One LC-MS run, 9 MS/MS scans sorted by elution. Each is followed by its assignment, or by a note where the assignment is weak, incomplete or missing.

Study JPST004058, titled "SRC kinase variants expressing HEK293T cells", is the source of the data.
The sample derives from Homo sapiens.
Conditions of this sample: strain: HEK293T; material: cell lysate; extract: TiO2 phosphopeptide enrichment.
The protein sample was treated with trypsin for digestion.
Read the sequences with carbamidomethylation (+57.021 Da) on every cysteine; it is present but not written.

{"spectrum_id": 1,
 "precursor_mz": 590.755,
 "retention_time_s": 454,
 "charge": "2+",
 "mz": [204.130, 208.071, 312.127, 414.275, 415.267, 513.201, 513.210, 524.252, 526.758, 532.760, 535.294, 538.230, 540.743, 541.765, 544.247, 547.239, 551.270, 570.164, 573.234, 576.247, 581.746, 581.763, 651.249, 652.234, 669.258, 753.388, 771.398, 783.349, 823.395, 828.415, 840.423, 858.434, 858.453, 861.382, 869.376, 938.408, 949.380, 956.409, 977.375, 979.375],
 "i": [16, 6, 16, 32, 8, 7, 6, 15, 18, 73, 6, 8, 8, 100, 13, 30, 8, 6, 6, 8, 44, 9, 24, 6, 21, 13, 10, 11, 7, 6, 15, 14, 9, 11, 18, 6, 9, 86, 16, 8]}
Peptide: SHSSNSS[Phospho]PIGK
Confidence: 75%
Competing matches: SHSSNS[Phospho]SPIGK, probability 20%
From protein: Telomere-associated protein RIF1 (RIF1, Q5UIP0); Position in protein: 2228-2238
Marked peaks for the first candidate: y2+ 204.130, y4+ 414.275, y8+ 869.376, y9+ 956.409, y10++ 547.239, b3+ 312.127, b5+ 513.201, b9+ 977.375, y8-H3PO4+ 771.398, y9-H3PO4+ 858.434, y9-H2O+ 938.408, y10-H2O++ 538.230, b7-H3PO4+ 669.258, a9+ 949.380, prec-H3PO4++ 541.765, prec-H2O++ 581.746

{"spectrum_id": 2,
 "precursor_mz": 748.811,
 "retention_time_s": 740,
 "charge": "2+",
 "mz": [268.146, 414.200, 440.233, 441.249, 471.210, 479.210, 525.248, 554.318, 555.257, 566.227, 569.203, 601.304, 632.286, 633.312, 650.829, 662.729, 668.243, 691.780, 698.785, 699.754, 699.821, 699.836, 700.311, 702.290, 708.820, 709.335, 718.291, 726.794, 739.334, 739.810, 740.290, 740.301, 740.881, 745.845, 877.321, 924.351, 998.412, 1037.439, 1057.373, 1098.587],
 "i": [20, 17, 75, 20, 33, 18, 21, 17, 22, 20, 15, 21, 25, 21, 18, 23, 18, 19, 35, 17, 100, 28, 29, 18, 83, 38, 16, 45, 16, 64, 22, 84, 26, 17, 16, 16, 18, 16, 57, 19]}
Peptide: YRVVY[Phospho]T[Phospho]DHQR
Confidence: 35%
Competing matches: Y[Phospho]RVVY[Phospho]TDHQR, probability 15%; Y[Phospho]RVVYT[Phospho]DHQR, probability 5%; anything else, probability 45%
Marked peaks for the first candidate: y3+ 440.233, y4+ 555.257, b7+ 1057.373, b6-H2O+ 924.351, prec-H3PO4++ 699.821, prec-H2O++ 739.810, prec-NH3++ 740.290

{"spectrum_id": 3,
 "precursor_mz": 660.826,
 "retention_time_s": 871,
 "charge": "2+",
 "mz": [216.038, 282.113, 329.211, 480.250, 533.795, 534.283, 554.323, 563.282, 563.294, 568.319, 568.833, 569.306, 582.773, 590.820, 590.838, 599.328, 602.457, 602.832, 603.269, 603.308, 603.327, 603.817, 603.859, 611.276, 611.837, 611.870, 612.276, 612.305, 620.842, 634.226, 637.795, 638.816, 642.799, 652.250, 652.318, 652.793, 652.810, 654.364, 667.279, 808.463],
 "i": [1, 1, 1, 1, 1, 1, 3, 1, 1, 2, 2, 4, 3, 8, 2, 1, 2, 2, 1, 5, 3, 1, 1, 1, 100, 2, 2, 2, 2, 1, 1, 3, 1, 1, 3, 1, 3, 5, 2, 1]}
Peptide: DTLRT[Phospho]PPRER
Confidence: 55%
Competing matches: anything else, probability 45%
Marked peaks: y5+ 654.364, y9++ 603.308, b5+ 667.279, y9-H3PO4++ 554.323, b5-H3PO4+ 569.306, prec-H3PO4++ 611.837, prec-NH3++ 652.318

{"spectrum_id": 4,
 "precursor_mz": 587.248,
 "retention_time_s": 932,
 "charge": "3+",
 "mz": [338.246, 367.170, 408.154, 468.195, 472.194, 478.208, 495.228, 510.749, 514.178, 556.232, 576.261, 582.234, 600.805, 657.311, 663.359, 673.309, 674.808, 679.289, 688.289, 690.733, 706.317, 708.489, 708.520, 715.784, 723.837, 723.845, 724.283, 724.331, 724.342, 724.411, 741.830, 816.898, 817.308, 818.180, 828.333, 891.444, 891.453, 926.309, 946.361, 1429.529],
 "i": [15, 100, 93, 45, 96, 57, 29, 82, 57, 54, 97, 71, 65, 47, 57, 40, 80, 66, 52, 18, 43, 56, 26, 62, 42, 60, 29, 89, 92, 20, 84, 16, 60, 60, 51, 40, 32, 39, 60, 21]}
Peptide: SQVS[Phospho]EEEGKEVESDK
Confidence: 55%
Competing matches: S[Phospho]QVSEEEGKEVESDK, probability 35%
From protein: Protein 4.1 (EPB41, P11171); Position in protein: 92-106
Marked peaks for the first candidate: y4+ 478.208, y6+ 706.317, y8+ 891.444, y9++ 510.749, b8+ 926.309, y13-H3PO4++ 723.837, b8-H3PO4+ 828.333

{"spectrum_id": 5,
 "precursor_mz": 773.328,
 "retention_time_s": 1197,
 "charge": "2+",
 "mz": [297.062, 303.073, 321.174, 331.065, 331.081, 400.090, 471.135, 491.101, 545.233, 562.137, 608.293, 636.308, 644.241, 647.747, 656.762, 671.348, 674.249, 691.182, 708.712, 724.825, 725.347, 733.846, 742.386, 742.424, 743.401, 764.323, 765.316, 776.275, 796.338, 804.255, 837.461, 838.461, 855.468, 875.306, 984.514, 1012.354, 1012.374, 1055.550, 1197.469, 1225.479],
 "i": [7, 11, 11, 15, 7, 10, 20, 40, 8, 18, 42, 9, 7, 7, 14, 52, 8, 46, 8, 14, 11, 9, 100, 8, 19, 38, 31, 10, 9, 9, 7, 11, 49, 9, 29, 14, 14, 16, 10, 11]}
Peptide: SY[Phospho]CAEIAHNVSSK
Confidence: 99%
Competing matches: none
Chemical formula: C61H97N18O25PS; Theoretical neutral mass: 1544.6331 Da; From protein: Large ribosomal subunit protein eL32 (RPL32, P62910); Position in protein: 94-106
Marked peaks: y3+ 321.174, y6+ 671.348, y7+ 742.386, y8+ 855.468, y9+ 984.514, y10+ 1055.550, y11++ 608.293, b2+ 331.065, b3+ 491.101, b4+ 562.137, b5+ 691.182, b6+ 804.255, b7+ 875.306, b8+ 1012.354, b10+ 1225.479, b11++ 656.762, y8-H2O+ 837.461, b11-H2O++ 647.747, a2+ 303.073, a6+ 776.275, prec-H2O++ 764.323

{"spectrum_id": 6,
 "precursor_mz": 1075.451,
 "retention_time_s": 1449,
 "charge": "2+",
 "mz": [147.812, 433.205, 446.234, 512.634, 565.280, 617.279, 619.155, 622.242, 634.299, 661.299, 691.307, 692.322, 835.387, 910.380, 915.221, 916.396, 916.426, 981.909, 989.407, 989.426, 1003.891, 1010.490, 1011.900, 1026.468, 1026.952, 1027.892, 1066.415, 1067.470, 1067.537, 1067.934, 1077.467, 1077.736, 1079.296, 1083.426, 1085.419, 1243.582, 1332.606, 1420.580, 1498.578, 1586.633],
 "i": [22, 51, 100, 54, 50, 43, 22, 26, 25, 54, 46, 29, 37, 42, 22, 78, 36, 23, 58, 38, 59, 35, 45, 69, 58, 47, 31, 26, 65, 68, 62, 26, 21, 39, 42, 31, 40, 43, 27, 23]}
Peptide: TAFGTSSAQTDS[Phospho]PQGGMPSSR
Confidence: 90%
Competing matches: none
Chemical formula: C83H133N26O37PS; Theoretical neutral mass: 2148.8783 Da; From protein: Zinc finger protein 217 (ZNF217, O75362); Position in protein: 242-262
Marked peaks: y4+ 446.234, y6+ 634.299, y7+ 691.307, y9+ 916.426, y10+ 1083.426, y14+ 1498.578, y19++ 989.407, b11+ 1067.470, y6-NH3+ 617.279, y10-NH3+ 1066.415, prec-H3PO4++ 1026.468

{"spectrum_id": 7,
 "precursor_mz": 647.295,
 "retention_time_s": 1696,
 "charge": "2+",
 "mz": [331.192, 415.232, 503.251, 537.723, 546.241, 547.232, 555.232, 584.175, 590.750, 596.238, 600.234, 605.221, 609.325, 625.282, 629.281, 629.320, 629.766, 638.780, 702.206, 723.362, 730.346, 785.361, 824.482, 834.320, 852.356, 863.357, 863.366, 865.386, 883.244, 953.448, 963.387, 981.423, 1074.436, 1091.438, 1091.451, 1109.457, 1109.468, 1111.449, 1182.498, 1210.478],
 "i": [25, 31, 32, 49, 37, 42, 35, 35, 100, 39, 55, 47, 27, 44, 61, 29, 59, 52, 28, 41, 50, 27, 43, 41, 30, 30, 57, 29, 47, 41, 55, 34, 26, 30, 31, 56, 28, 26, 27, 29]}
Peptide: LAEQY[Phospho]ESFVK
Confidence: 90%
Competing matches: none
Chemical formula: C56H85N12O21P; Theoretical neutral mass: 1292.5690 Da; From protein: Akirin-1 (AKIRIN1, Q9H9L7); Position in protein: 164-173
Marked peaks: y5+ 609.325, y6+ 852.356, y8+ 1109.457, y8++ 555.232, y9++ 590.750, y7-NH3+ 963.387, y8-H2O+ 1091.438, prec-NH3++ 638.780

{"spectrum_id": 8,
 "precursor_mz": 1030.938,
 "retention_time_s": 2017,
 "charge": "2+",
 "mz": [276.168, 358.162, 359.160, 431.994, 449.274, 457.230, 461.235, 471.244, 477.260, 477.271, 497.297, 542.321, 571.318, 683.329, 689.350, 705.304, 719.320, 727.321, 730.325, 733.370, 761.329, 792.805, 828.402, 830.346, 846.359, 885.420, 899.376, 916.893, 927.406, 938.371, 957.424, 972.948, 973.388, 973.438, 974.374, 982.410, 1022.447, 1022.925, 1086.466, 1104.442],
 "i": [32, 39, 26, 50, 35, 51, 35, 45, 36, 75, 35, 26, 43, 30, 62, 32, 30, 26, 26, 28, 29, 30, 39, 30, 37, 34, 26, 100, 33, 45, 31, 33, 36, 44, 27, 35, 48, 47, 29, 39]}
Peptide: VEEVLEEEEEEY[Phospho]VVEK
Confidence: 90%
Competing matches: none
Chemical formula: C86H134N17O39P; Theoretical neutral mass: 2059.8762 Da; From protein: Chromobox protein homolog 1 (CBX1, P83916); Position in protein: 10-25
Marked peaks: y6+ 846.359, y8+ 1104.442, y14++ 916.893, b3+ 358.162, b4+ 457.230, b7+ 828.402, b8+ 957.424, b9+ 1086.466, prec-NH3++ 1022.447, EEVL internal 471.244

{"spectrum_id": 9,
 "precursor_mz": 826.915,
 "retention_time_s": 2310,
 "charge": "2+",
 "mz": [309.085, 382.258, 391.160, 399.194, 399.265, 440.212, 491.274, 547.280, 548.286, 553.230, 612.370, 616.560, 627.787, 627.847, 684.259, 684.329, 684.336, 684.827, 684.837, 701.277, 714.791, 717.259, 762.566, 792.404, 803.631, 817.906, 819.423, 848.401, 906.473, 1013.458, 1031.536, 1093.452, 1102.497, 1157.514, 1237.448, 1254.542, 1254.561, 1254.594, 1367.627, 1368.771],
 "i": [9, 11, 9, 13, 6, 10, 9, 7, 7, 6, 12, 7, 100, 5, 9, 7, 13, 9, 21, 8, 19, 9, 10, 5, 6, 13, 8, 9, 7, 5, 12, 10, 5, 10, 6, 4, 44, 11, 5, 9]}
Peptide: ALTLPGSSENEYIMK
Confidence: 90%
Competing matches: none
Chemical formula: C72H117N17O25S; Theoretical neutral mass: 1651.8127 Da; From protein: Exportin-2 (CSE1L, P55060); Position in protein: 560-574
Marked peaks: y8+ 1013.458, y10+ 1157.514, y11+ 1254.561, y11++ 627.787, y12++ 684.329, b4+ 399.265, prec-H2O++ 817.906, y12++ isotope 684.827